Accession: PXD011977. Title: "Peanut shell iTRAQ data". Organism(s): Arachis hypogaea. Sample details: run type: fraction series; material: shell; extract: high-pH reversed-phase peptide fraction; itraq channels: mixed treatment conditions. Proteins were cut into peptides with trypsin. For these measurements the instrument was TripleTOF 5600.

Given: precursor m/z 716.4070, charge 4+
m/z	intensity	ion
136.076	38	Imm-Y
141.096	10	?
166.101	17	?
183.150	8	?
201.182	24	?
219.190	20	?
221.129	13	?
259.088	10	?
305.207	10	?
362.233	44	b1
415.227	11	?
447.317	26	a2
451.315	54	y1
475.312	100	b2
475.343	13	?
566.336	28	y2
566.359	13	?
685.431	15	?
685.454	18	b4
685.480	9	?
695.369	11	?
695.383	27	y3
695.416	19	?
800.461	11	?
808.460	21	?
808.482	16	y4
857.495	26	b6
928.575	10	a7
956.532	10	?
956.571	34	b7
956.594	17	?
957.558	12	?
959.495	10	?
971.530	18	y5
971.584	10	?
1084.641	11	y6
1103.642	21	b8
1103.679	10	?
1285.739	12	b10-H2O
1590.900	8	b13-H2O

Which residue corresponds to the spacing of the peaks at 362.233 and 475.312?
The gap amounts to 113.079; the matching residue is leucine or isoleucine (L/I) at residue mass 113.084.

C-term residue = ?
Lysine (K).

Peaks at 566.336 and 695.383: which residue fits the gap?
With a residue mass of 129.043, glutamate (E) matches the gap of 129.047.

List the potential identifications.
[+304.2054]-GLPIN[+0.9840]GVFVTFTGLGLYLEDK[+304.2054] - firm

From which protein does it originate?
Chalcone-flavonone isomerase family protein (CHI-II, A0A0B5HBM1), residues 39 to 59 (other genes whose proteins hold it: 1).